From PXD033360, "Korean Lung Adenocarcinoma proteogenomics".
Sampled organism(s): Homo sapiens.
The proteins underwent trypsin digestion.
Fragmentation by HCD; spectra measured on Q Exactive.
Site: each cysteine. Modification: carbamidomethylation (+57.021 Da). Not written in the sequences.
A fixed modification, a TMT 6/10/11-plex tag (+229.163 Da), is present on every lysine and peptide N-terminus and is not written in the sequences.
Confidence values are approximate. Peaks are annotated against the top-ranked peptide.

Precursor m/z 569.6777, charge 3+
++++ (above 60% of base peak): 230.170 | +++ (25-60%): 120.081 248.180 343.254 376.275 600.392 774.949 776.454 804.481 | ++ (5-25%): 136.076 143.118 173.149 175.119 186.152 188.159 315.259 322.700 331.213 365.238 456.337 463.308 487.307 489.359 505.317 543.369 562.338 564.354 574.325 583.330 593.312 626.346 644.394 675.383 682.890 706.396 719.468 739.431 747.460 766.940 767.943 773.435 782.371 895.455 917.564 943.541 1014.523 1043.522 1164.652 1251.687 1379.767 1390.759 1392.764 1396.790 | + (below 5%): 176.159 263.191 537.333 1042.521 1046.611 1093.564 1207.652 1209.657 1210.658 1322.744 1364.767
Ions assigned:
376.275,y1
505.317,y2
331.213,y3++
1164.652,y8
1251.687,y9
626.346,y9++
1364.767,y10
682.890,y10++
343.254,b1
456.337,b2
543.369,b3
600.392,b4
747.460,b5
804.481,b6
917.564,b7
1046.611,b8
487.307,y2-H2O
644.394,y3-NH3
322.700,y3-NH3++
773.435,y4-NH3
943.541,y6-NH3
315.259,a1
719.468,a5
120.081,immonium F
230.170,tag ion
Peptide: LLSGFGLEREK [confident]
Modifications: only the fixed ones
Molecular formula: C72[13C]8H133N17[15N]2O21
Theoretical neutral mass: 1706.0133 Da
Precursor error: -1.2 ppm
Explained intensity: 54%
Bond coverage: 10 of 10
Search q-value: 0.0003
Protein: Tensin-1 (TNS1, Q9HBL0)
Position in protein: 568-578
Measured neutral mass: 1706.011 Da
Order not fixed by the main ion series: none